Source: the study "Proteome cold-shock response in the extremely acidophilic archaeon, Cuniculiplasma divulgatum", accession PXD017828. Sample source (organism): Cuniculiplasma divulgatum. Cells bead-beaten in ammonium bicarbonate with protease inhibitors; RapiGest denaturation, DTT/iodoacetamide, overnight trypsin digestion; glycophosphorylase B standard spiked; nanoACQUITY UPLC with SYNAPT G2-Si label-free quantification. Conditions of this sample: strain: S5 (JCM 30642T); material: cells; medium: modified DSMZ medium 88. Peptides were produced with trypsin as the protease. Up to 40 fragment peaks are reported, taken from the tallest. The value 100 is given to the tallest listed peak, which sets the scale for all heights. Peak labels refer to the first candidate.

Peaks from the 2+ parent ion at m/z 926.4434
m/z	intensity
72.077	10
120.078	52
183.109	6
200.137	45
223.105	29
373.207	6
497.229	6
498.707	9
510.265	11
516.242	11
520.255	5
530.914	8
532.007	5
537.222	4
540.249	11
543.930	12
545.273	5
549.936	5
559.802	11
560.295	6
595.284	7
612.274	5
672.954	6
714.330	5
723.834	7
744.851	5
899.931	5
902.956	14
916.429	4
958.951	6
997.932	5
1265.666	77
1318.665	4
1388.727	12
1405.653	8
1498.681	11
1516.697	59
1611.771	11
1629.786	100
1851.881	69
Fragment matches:
223.105: y2
1516.697: b15
1629.786: b16
612.274: b12-18^2
714.330: b14-18^2
1498.681: b15-18
1611.771: b16-18
1851.881: precursor
120.078: immonium F
Best hit: EEKPKEEDGAAGFGALFG, possible, 60%